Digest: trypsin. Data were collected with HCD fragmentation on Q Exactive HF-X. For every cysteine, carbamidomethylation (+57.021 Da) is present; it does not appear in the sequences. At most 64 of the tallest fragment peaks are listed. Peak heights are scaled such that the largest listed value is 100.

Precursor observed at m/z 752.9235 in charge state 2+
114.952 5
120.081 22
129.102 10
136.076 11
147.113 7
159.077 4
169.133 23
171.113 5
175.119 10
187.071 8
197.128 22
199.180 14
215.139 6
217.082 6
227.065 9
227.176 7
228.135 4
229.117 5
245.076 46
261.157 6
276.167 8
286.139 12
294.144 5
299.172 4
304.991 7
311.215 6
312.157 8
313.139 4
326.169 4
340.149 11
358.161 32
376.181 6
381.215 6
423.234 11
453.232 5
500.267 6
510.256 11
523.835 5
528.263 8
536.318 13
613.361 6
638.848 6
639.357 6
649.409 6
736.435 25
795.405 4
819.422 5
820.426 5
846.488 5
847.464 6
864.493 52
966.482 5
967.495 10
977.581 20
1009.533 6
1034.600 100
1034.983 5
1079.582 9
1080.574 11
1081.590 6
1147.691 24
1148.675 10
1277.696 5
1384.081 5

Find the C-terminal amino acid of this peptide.
Arginine, i.e. R.

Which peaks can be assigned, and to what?
175.12 -> y1, 276.17 -> y2, 423.23 -> y3, 536.32 -> y4, 649.41 -> y5, 736.44 -> y6, 864.49 -> y7, 977.58 -> y8, 1034.60 -> y9, 1147.69 -> y10, 245.08 -> b2, 358.16 -> b3, 528.26 -> b5, 846.49 -> y7-H2O, 847.46 -> y7-NH3, 227.07 -> b2-H2O, 340.15 -> b3-H2O, 453.23 -> b4-H2O, 510.26 -> b5-H2O, 217.08 -> a2, 171.11 -> LG internal, 199.18 -> LL-CO internal, 227.18 -> LL internal, 229.12 -> DL internal, 299.17 -> GIQ internal, 120.08 -> imm(F)

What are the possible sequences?
EDLLGIQSLLFTR
Estimated probability: 99%

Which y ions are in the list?
y1, y2, y3, y4, y5, y6, y7, y8, y9 and y10.

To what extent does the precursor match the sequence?
Theoretical m/z 752.9221; mass error +1.8 ppm.

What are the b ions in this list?
b2, b3 and b5.